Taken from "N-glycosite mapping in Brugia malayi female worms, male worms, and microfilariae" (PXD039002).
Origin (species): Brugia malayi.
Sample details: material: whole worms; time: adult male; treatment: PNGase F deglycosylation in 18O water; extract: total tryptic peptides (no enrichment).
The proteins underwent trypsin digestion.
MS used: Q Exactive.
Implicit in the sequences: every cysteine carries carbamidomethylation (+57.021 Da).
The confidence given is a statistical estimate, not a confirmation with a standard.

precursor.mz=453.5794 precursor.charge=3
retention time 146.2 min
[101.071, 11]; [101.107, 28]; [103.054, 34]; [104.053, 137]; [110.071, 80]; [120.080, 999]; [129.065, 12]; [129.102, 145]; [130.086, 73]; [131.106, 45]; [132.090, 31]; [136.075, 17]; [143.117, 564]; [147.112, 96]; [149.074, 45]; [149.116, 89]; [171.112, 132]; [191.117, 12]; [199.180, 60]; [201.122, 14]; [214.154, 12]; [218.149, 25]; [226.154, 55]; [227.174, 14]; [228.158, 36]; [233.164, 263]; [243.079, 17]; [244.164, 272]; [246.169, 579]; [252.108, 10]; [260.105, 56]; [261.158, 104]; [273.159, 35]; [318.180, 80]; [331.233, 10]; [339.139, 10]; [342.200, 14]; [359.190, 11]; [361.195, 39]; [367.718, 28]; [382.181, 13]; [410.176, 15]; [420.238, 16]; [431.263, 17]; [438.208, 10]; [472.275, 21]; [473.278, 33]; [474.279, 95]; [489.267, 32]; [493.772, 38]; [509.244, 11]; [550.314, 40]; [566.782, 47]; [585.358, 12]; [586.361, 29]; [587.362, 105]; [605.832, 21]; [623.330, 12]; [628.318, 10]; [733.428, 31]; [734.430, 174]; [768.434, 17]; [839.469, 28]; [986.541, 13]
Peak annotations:
y1 +K	147.11
y2 +A	218.15
y3 +I	331.23
y7	768.43
y8 +A	839.47
y8(2+)	420.24
y9 +F	986.54
y9(2+)	493.77
y10(2+) +I	550.31
b2 +MQ	260.11
y1-H2O	129.10
y1-NH3	130.09
y2-NH3	201.12
y11-NH3(2+)	605.83
b2-NH3	243.08
internal SNH	339.14
internal ASNH	410.18
internal SNHV	438.21
imm(Q)	101.07
imm(K)	101.11
imm(M)	104.05
imm(H)	110.07
imm(F)	120.08
Matches:
* MQIFASNHVIAK	0.99
Molecular formula: C61H99N17O16S
Bond coverage: 7 of 11
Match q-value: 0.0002
Protein's organism: Brugia malayi
Neutral mass: 1357.716 Da
Stretches of unproven order: M1-Q2, S6-V9